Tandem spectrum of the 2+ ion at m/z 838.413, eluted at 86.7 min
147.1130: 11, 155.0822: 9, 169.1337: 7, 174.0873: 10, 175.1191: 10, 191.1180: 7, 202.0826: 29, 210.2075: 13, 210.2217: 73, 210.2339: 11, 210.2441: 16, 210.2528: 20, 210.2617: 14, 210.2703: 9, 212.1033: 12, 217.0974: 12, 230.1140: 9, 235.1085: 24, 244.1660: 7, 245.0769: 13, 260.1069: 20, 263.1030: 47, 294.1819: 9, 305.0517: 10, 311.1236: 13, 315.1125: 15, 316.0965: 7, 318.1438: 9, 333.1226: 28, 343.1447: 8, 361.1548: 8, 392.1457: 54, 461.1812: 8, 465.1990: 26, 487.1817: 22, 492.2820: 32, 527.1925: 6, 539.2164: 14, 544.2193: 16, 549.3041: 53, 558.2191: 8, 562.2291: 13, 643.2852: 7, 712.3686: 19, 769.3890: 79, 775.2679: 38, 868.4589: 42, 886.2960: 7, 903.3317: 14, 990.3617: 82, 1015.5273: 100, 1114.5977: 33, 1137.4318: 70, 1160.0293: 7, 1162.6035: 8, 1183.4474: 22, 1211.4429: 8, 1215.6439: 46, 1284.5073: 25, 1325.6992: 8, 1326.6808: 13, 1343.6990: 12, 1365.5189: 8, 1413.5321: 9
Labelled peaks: 147.1130 y1 +K, 294.1819 y2 +F, 492.2820 y4 +PT, 549.3041 y5 +G, 712.3686 y6 +Y, 769.3890 y7 +G, 868.4589 y8 +V, 1015.5273 y9 +F, 1114.5977 y10 +V, 1215.6439 y11 +T, 1343.6990 y12 +Q, 202.0826 b2 +NS, 333.1226 b3 +M, 461.1812 b4 +Q, 562.2291 b5 +T, 1325.6992 y12-H2O, 1326.6808 y12-NH3, 315.1125 b3-H2O, 316.0965 b3-NH3, 544.2193 b5-H2O, 643.2852 b6-H2O, 174.0873 a2, 155.0822 internal GP, 212.1033 internal QT-H2O, 230.1140 internal QT, 260.1069 internal MQ, 318.1438 internal YGP, 343.1447 internal MQT-H2O, 361.1548 internal MQT
Likeliest peptide: NSMQTVFVGYGPTFK (prob. 99%)
Modifications: none; Calculated monoisotopic mass: 1674.8076 Da; Explained intensity: 48%; Bonds covered: 12 of 14; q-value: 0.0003; Observed mass: 1674.811 Da; Cleavage: one end was not made by the enzyme; Order taken from the database: N1-S2, P12-T13

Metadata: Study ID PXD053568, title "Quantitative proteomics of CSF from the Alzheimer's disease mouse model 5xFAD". The analysed material came from Mus musculus. The sample: material: cerebrospinal fluid. The digest was prepared with trypsin. Which instrument and fragmentation? Q Exactive HF and HCD.